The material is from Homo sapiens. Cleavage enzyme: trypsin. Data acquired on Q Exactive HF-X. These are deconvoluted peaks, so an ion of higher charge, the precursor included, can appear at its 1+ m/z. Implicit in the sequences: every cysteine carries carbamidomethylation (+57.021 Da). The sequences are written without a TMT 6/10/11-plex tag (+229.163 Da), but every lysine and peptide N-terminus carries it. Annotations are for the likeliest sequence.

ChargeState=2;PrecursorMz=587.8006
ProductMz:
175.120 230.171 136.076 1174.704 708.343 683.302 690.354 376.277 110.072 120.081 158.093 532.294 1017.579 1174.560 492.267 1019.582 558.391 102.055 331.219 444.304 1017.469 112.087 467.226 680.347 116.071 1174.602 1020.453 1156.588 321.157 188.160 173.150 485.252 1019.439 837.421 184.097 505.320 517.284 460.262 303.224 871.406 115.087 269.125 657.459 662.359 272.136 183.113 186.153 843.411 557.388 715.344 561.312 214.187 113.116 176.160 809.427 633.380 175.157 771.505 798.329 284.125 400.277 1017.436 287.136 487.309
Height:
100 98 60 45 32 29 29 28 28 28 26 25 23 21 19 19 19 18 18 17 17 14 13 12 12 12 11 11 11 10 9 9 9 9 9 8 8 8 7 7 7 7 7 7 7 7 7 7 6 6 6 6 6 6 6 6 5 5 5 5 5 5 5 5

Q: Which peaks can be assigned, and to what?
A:
mz,ion
175.12,y1 +R
485.25,y3 +FY
715.34,y5 +TE
331.22,b1 +T
460.26,b2 +E
561.31,b3 +T
690.35,b4 +E
837.42,b5 +F
158.09,y1-17
321.16,y2-17
303.22,a1
662.36,a4
809.43,a5
1174.60,p
102.06,immonium E
112.09,immonium R-17
120.08,immonium F
136.08,immonium Y
230.17,intact tag

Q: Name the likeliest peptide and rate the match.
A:
#1 TETEFYR	95%